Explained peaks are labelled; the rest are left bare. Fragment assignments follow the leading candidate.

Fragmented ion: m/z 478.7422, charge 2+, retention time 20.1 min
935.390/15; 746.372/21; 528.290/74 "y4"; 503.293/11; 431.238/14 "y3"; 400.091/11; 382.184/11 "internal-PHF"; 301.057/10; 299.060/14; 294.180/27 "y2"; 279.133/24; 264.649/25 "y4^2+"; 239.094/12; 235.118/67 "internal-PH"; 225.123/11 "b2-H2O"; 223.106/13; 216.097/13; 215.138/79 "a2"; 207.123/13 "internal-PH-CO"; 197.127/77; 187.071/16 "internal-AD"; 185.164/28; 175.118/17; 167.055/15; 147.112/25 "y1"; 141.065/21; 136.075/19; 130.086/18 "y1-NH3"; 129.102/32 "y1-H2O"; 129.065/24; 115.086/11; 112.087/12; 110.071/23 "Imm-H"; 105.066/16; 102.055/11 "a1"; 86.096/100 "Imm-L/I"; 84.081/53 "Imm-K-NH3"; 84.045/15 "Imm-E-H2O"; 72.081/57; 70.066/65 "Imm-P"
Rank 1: EIADPHFK
Match confidence: firm, 98%
Other contenders: nothing close
Modified residues: none
Elemental formula: C44H65N11O13
Theoretical neutral mass: 955.4763 Da
Explained intensity: 61%
Backbone bonds with an ion: 4 of 7
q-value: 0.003
Protein: Glutamate synthase [NADPH] large chain (gltB, A0A0K2GHL8)
Protein's organism: Nitrospira moscoviensis

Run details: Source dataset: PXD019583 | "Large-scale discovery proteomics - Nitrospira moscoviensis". The sample was taken from Nitrospira moscoviensis. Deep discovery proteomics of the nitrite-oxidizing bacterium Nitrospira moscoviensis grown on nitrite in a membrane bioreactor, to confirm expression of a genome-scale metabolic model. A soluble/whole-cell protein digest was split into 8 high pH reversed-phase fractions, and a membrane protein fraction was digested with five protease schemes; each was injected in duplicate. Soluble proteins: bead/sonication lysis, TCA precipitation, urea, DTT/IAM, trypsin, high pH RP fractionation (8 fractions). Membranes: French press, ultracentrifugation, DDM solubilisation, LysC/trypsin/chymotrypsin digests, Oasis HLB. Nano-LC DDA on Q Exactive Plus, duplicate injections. The sample: run type: fraction series; strain: M-1; genome: NZ_CP011801.1; material: cells; medium: NOB mineral salts medium with nitrite; setting: membrane bioreactor, steady state; extract: soluble protein fraction, high pH reversed-phase fractionated; fraction: high pH fraction 2. enzyme=trypsin.